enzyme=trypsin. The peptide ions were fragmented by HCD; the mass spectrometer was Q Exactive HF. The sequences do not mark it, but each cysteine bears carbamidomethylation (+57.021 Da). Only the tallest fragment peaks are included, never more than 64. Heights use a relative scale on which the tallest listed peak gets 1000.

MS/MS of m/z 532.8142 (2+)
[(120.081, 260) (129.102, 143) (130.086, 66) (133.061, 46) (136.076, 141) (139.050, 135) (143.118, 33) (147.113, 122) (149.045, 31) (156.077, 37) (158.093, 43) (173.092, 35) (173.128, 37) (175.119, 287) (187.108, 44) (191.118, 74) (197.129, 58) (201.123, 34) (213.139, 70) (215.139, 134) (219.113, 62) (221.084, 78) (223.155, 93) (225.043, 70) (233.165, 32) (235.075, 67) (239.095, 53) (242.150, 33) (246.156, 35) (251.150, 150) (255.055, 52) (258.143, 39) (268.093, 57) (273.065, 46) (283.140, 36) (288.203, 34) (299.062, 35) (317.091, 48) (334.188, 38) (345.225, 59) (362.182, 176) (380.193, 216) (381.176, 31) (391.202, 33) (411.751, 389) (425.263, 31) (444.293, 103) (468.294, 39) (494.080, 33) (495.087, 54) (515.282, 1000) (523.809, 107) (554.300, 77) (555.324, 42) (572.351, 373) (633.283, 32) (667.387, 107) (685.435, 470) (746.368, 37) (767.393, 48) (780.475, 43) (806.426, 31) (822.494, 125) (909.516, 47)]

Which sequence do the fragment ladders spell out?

For precursor m/z 532.8142 and charge 2+: neutral mass 1063.614 Da.

y ions: C-terminus first, starting mass water plus a proton (19.018):
y1 175.119: +156.101 = R
y2 246.156: +71.037 = A
y3 345.225: +99.069 = V
y4 444.293: +99.068 = V
y5 572.351: +128.058 = Q
y6 685.435: +113.084 = L/I
y7 822.494: +137.059 = H
Spacing between the final y ion and MH+: 242.13 = possibly E + L/I, or K + N (order not shown)

Sequence with mass gaps: <gap 242.13>HLQVVAR. Mass does not tell L from I, so L stands for either.

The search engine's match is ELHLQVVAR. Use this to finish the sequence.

EL weighs 242.127, for the gap of 242.13.
Peptide mass: 1063.614 Da (calculated).

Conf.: 0.99
Peak annotations: 158.093 [y1-17] | 175.119 [y1] | 215.139 [a2] | 246.156 [y2] | 345.225 [y3] | 362.182 [b3-18] | 380.193 [b3] | 411.751 [y7^2] | 444.293 [y4] | 468.294 [y8^2] | 523.809 [parent-18^2] | 555.324 [y5-17] | 572.351 [y5] | 685.435 [y6] | 822.494 [y7]